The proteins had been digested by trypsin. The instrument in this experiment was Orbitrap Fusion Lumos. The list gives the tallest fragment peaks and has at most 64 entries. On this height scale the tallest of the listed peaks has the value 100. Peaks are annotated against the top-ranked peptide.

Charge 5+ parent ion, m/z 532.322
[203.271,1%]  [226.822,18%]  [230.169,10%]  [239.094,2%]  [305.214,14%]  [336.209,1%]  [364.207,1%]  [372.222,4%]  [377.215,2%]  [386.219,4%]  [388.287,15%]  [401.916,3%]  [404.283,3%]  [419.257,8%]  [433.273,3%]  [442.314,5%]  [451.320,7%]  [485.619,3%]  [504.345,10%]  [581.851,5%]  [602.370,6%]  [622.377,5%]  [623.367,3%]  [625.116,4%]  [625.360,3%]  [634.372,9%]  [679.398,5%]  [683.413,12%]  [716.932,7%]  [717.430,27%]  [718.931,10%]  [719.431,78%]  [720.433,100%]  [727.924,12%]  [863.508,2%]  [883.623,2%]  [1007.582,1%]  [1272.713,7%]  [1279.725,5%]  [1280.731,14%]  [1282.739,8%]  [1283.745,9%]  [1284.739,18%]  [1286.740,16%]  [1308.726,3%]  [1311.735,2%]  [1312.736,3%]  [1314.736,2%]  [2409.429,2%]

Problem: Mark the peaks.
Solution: 451.320 -> y1, 623.367 -> y3, 622.377 -> y6++, 679.398 -> y7++, 727.924 -> y8++, 485.619 -> y8+++, 404.283 -> b1, 634.372 -> b3, 386.219 -> b4++, 602.370 -> b5++, 401.916 -> b5+++, 377.215 -> b4-H2O++, 305.214 -> tag ion

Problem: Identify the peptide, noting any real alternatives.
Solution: (+304.21)-VETHK(+304.21)PNSTK(+304.21)GDK(+304.21)
Confidence in the match: secure

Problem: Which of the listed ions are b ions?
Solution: b1, b3, b4 and b5.

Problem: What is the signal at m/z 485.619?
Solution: m/z 485.619 represents y8+++, namely the last 8 residues (PNSTKGDK), charge 3+.

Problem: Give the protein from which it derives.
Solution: A rare lipoprotein A (rlpA, Q6MI39), residues 131 to 143.

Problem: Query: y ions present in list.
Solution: y1, y3, y6, y7 and y8.